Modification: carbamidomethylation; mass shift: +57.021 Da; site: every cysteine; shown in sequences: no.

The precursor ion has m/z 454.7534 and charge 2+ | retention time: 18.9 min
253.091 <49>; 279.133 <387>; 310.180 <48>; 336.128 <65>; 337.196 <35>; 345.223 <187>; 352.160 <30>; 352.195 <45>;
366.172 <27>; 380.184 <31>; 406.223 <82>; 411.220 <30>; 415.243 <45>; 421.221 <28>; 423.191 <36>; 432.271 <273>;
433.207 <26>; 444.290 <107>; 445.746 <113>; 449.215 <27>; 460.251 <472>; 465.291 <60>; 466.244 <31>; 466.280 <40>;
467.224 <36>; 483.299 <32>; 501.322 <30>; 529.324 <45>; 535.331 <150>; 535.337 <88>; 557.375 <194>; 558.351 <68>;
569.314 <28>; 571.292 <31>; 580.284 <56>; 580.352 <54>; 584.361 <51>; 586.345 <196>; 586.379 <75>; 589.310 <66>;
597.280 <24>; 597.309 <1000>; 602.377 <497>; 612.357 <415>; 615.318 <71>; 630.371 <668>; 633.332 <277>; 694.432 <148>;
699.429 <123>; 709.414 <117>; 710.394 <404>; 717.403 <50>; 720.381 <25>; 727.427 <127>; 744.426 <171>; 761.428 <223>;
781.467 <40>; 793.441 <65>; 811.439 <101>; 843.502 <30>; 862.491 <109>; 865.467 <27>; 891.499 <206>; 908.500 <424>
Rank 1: FKRPTPY - very strong
Mods: none
Elemental formula: C44H65N11O10
Error: +0.7 ppm
Share of listed intensity explained: 48%
Bond coverage: 6 of 6
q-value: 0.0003
Protein match: Membrane alanine aminopeptidase (CCNA_01202, A0A0H3C5Y0)
Location: 558-564
Species: Caulobacter vibrioides
Precursor neutral mass: 907.492 Da
Peptide ends: one end was not made by the enzyme
Order not fixed by the main ion series: none
Ion assignments: b5 at 630.371, a5 at 602.377, p at 908.500, b5-H2O at 612.357, b6-NH3 at 710.394, y2 at 279.133, y5 at 633.332, b3 at 432.271, y6 at 761.428, b6 at 727.427, a6 at 699.429, b6-H2O at 709.414, p-H2O 2+ at 445.746, y5-H2O at 615.318, b3-NH3 at 415.243, b4 at 529.324, KRPT internal at 483.299, y3 at 380.184

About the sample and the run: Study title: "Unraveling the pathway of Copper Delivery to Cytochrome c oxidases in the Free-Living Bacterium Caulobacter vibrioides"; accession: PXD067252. Sample from Caulobacter vibrioides NA1000. Conditions of this sample: strain: NA1000; material: whole cells. The sample was digested using trypsin. Which instrument? timsTOF Pro.